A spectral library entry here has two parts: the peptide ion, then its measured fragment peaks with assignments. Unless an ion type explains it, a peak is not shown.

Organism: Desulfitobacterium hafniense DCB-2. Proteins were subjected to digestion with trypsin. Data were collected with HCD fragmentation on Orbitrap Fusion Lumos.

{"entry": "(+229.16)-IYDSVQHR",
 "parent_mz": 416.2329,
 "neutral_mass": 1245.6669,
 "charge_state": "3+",
 "data": {"708.381": [335, "b4"],"690.370": [142, "b4-H2O"],"680.385": [131, "a4"],"626.340": [88, "y5"],"621.348": [999, "b3"],"539.307": [81, "y4"],"506.321": [306, "b2"],"478.326": [48, "a2"],"440.239": [534, "y3"],"423.212": [261, "y3-NH3"],"422.228": [96, "y3-H2O"],"343.257": [603, "b1"],"315.262": [305, "a1"],"312.180": [304, "y2"],"295.153": [98, "y2-NH3"],"266.126": [52, "int(QH)"],"230.172": [778, "cleaved tag"],"212.110": [73, "y3-NH3++"],"175.120": [608, "y1"],"158.093": [117, "y1-NH3"],"136.077": [403, "immonium Y"],"110.072": [394, "immonium H"],"101.072": [45, "immonium Q"]}}
Probability correct: 0.99

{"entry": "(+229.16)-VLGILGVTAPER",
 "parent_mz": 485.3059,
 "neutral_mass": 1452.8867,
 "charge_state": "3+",
 "data": {"881.607": [13, "b7"],"842.478": [47, "y8"],"782.539": [369, "b6"],"729.393": [423, "y7"],"725.517": [169, "b5"],"711.383": [38, "y7-H2O"],"697.522": [24, "a5"],"672.372": [96, "y6"],"612.432": [814, "b4"],"584.437": [274, "a4"],"573.303": [621, "y5"],"555.292": [19, "y5-H2O"],"499.348": [999, "b3"],"472.254": [216, "y4"],"471.353": [17, "a3"],"455.228": [44, "y4-NH3"],"442.326": [158, "b2"],"414.331": [15, "a2"],"401.217": [315, "y3"],"384.190": [303, "y3-NH3"],"383.206": [14, "y3-H2O"],"329.241": [191, "b1"],"304.164": [24, "y2"],"301.246": [108, "a1"],"287.137": [35, "y2-NH3"],"258.147": [47, "int(GVT)"],"240.136": [54, "int(GVT-H2O)"],"230.172": [127, "cleaved tag"],"227.104": [86, "int(PE)"],"201.125": [19, "int(VT)"],"201.112": [50, "y3++"],"199.109": [40, "int(PE-CO)"],"183.114": [20, "int(VT-H2O)"],"175.120": [247, "y1"],"173.130": [14, "int(VT-CO)"],"173.093": [28, "int(TA)"],"171.114": [24, "int(LG)"],"158.093": [21, "y1-NH3"],"157.098": [20, "int(GV)"],"145.098": [59, "int(TA-CO)"]}}
Probability correct: 0.99

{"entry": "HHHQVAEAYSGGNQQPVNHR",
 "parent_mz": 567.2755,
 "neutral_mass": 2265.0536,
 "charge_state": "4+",
 "data": {"1193.581": [67, "y11"],"910.434": [131, "b8"],"878.464": [43, "y7"],"861.438": [45, "y7-NH3"],"839.394": [44, "b7"],"750.404": [110, "y6"],"733.378": [120, "y6-NH3"],"710.354": [61, "b6"],"639.313": [107, "b5"],"637.791": [41, "b12++"],"622.345": [999, "y5"],"605.318": [115, "y5-NH3"],"571.763": [60, "b10-H2O++"],"540.246": [133, "b4"],"525.292": [93, "y4"],"455.720": [308, "b8++"],"446.715": [48, "b8-H2O++"],"426.223": [193, "y3"],"420.201": [259, "b7++"],"412.187": [146, "b3"],"409.197": [60, "y3-NH3"],"394.176": [311, "b3-H2O"],"355.680": [204, "b6++"],"320.161": [224, "b5++"],"316.127": [85, "int(SGGN)"],"312.179": [127, "y2"],"311.173": [56, "int(PVN)"],"295.153": [56, "y2-NH3"],"275.126": [313, "b2"],"272.125": [76, "int(AEA)"],"270.626": [388, "b4++"],"266.126": [55, "int(HQ)"],"252.110": [49, "int(NH)"],"247.131": [41, "a2"],"201.088": [133, "int(AE)"],"197.129": [42, "int(PV)"],"175.120": [220, "y1"],"173.093": [70, "int(AE-CO)"],"172.073": [56, "int(GN)"],"158.093": [42, "y1-NH3"],"145.062": [62, "int(SG)"],"136.076": [425, "immonium Y"],"110.072": [235, "immonium H"],"102.056": [41, "immonium E"],"101.071": [127, "immonium Q"]}}
Probability correct: 0.99

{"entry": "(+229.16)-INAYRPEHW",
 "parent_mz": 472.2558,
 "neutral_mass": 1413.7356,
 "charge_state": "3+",
 "data": {"1073.598": [51, "b7"],"1072.503": [58, "y8"],"1056.570": [52, "b7-NH3"],"830.477": [187, "b5-NH3"],"707.330": [41, "y5-NH3"],"691.402": [137, "b4"],"663.407": [53, "a4"],"606.335": [98, "b8++ isotope"],"605.834": [93, "b8++"],"568.255": [36, "y4"],"537.305": [692, "b7++"],"528.338": [314, "b3"],"500.343": [104, "a3"],"457.301": [269, "b2"],"424.256": [242, "b5++"],"364.164": [48, "int(PEH)"],"343.257": [179, "b1"],"342.158": [103, "y2"],"324.148": [35, "y2-H2O"],"315.262": [123, "a1"],"267.111": [38, "int(EH)"],"230.172": [293, "cleaved tag"],"227.104": [52, "int(PE)"],"205.099": [154, "y1"],"199.109": [50, "int(PE-CO)"],"159.093": [999, "immonium W"],"136.077": [244, "immonium Y"],"112.088": [49, "immonium R-NH3"],"110.072": [930, "immonium H"]}}
Probability correct: 0.99